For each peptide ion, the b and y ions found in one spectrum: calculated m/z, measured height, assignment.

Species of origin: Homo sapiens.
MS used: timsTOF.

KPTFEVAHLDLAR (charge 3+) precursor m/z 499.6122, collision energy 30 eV
```text
	226.155, 28 "b2"
	327.203, 27 "b3"
	359.240, 27 "y3"
	362.709, 54 "y6++"
	398.227, 37 "y7++"
	447.761, 35 "y8++"
	474.267, 61 "y4"
	474.271, 11 "b4"
	512.283, 22 "y9++"
	512.285, 36 "b9++"
	569.798, 25 "b10++"
	585.817, 29 "y10++"
	587.351, 100 "y5"
	603.314, 25 "b5"
	626.340, 50 "b11++"
	636.341, 55 "y11++"
	684.867, 33 "y12++"
	702.382, 26 "b6"
	724.410, 14 "y6"
	773.419, 17 "b7"
	795.447, 70 "y7"
	894.516, 23 "y8"
	910.478, 16 "b8"
	1023.558, 7 "y9"
	1023.562, 33 "b9"
	1170.627, 14 "y10"
	1271.674, 23 "y11"
```

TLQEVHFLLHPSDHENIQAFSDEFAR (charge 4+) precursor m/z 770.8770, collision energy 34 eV
```text
	215.139, 14 "b2"
	343.198, 32 "b3"
	393.224, 100 "y3"
	428.222, 39 "b7++"
	436.201, 49 "y7++"
	471.719, 50 "y8++"
	472.240, 22 "b4"
	522.267, 22 "y4"
	535.749, 59 "y9++"
	541.306, 78 "b9++"
	571.309, 21 "b5"
	609.835, 32 "b10++"
	637.294, 45 "y5"
	649.312, 31 "y11++"
	708.367, 57 "b6"
	724.326, 67 "y6"
	782.363, 50 "y13++"
	855.436, 44 "b7"
	871.394, 57 "y7"
	883.392, 42 "y15++"
	892.442, 47 "b15++"
	931.919, 23 "y16++"
	942.432, 92 "y8"
	949.463, 37 "b16++"
	1000.448, 35 "y17++"
	1006.005, 80 "b17++"
	1070.035, 17 "b18++"
	1070.490, 39 "y9"
	1081.604, 11 "b9"
	1105.553, 12 "b19++"
	1187.067, 36 "y20++"
	1218.663, 23 "b10"
	1297.617, 21 "y11"
	1315.716, 24 "b11"
```

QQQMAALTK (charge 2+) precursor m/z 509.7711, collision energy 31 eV
```text
	248.160, 100 "y2"
	257.124, 58 "b2"
	361.245, 22 "y3"
	432.282, 55 "y4"
	503.319, 27 "y5"
	587.261, 62 "b5"
	634.359, 71 "y6"
	658.298, 34 "b6"
	762.418, 36 "y7"
	771.382, 72 "b7"
	872.429, 81 "b8"
	890.476, 83 "y8"
```

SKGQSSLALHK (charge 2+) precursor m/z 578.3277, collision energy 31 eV
```text
	273.156, 100 "b3"
	284.172, 72 "y2"
	397.256, 42 "y3"
	401.214, 35 "b4"
	488.246, 26 "b5"
	575.278, 42 "b6"
	668.409, 84 "y6"
	755.441, 33 "y7"
	872.484, 35 "b9"
	883.500, 41 "y8"
	940.521, 66 "y9"
	1009.543, 49 "b10"
```

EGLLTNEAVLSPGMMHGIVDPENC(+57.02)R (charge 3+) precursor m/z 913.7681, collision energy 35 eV
```text
	300.155, 34 "b3"
	413.239, 59 "b4"
	514.287, 65 "b5"
	628.330, 26 "b6"
	664.298, 100 "y11++"
	675.288, 16 "y5"
	757.373, 38 "b7"
	806.855, 87 "y14++"
	828.410, 44 "b8"
	850.371, 52 "y15++"
	889.383, 27 "y7"
	906.913, 65 "y16++"
	927.478, 40 "b9"
	956.447, 63 "y17++"
	991.966, 41 "y18++"
	1002.467, 36 "y8"
	1040.562, 45 "b10"
	1059.489, 61 "y9"
	1113.509, 35 "y20++"
	1127.594, 21 "b11"
	1164.032, 47 "y21++"
	1220.574, 27 "y22++"
```

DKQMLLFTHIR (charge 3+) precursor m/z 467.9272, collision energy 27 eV
```text
	213.135, 62 "y3++"
	244.129, 30 "b2"
	263.658, 31 "y4++"
	337.193, 100 "y5++"
	393.735, 39 "y6++"
	425.262, 20 "y3"
	450.277, 45 "y7++"
	503.228, 31 "b4"
	515.797, 42 "y8++"
	526.310, 41 "y4"
	557.789, 27 "b9++"
	579.826, 54 "y9++"
	616.312, 59 "b5"
	673.378, 32 "y5"
	729.396, 29 "b6"
	786.462, 32 "y6"
	876.465, 27 "b7"
	899.546, 22 "y7"
```

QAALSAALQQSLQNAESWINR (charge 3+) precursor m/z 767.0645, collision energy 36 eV
```text
	289.162, 57 "y2"
	384.224, 38 "b4"
	402.246, 46 "y3"
	542.293, 52 "b6"
	559.273, 100 "y9++"
	588.325, 46 "y4"
	613.330, 86 "b7"
	615.815, 93 "y10++"
	675.357, 33 "y5"
	723.360, 84 "y12++"
	726.414, 29 "b8"
	787.390, 91 "y13++"
	804.400, 50 "y6"
	854.473, 56 "b9"
	875.437, 43 "y7"
	982.532, 26 "b10"
	989.480, 43 "y8"
	1069.564, 38 "b11"
	1117.538, 51 "y9"
	1230.623, 38 "y10"
	1317.655, 27 "y11"
```

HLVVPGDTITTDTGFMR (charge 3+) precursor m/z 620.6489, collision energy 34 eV
```text
	306.159, 28 "y2"
	350.219, 34 "b3"
	410.222, 45 "b8++"
	449.287, 70 "b4"
	453.228, 19 "y3"
	510.249, 30 "y4"
	603.361, 39 "b6"
	611.297, 40 "y5"
	718.388, 39 "b7"
	726.324, 24 "y6"
	819.436, 69 "b8"
	827.372, 86 "y7"
	928.419, 100 "y8"
	932.520, 15 "b9"
	1033.568, 23 "b10"
	1041.503, 11 "y9"
	1314.599, 16 "y12"
```

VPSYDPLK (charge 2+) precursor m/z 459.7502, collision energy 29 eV
```text
	197.128, 74 "b2"
	260.197, 65 "y2"
	357.250, 100 "y3"
	472.277, 39 "y4"
	562.251, 46 "b5"
	635.340, 44 "y5"
	659.304, 47 "b6"
	722.372, 79 "y6"
	772.388, 41 "b7"
	819.425, 86 "y7"
```